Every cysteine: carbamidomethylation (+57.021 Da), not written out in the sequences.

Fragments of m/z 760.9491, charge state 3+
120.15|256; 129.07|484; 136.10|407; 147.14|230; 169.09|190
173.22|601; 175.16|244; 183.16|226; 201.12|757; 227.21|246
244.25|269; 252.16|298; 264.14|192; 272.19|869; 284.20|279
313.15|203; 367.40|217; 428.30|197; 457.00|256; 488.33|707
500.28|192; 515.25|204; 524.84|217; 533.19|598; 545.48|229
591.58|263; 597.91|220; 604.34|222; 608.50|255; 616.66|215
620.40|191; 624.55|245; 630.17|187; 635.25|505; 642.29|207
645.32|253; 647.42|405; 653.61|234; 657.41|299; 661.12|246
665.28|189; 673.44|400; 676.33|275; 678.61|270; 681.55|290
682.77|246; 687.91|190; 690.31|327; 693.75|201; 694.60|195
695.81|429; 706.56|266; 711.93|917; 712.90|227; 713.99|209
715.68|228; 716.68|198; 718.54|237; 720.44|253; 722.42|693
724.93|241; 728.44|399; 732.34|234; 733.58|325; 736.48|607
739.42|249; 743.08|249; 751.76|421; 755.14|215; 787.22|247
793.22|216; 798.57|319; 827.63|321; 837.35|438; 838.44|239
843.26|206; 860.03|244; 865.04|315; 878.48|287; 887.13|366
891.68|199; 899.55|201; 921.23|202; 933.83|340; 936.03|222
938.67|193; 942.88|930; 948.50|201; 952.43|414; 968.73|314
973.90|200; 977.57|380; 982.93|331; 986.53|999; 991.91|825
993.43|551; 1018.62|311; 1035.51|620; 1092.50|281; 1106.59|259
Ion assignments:
ion	m/z
y1+	175.16
y2+	272.19
y4+	488.33
y5+	635.25
y6+	722.42
y7+	837.35
y8+	952.43
b2+	201.12
y10-H3PO4+	1092.50
y15-H3PO4++	865.04
y17-H3PO4++	991.91
y18-H3PO4++	1035.51
b2-H2O+	183.16
b8-H3PO4+	878.48
b9-H3PO4+	993.43
a2+	173.22
b11++ or y16+++	665.28
y16-H3PO4++ or a8+	948.50
parent-H3PO4+++	728.44
parent-H2O+++	755.14
imm. F	120.15
imm. Y	136.10
y7+ isotope	838.44
Sequences that fit: {"LSSS(ph)DRYSDAS(ph)DDSFSEPR": "low, 50%", "LSS(ph)SDRYSDAS(ph)DDSFSEPR": "very low, 25%", "LSSSDRYS(ph)DAS(ph)DDSFSEPR": "very low, 15%"}
The peaks do not settle the modification site.
Measured neutral mass: 2279.825 Da

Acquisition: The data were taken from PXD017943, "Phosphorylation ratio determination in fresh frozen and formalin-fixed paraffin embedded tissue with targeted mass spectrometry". Source organism: Homo sapiens. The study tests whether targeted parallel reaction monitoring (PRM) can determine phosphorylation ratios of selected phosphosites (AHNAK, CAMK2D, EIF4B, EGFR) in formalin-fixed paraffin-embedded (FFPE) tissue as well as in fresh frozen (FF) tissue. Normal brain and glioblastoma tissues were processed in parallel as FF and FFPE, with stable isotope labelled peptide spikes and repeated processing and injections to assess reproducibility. Sample details: material: formalin-fixed paraffin-embedded brain tissue; clinical group: glioblastoma multiforme. The mass spectrometer was Orbitrap Fusion Lumos. Expect fragment mass errors of up to 0.5 m/z.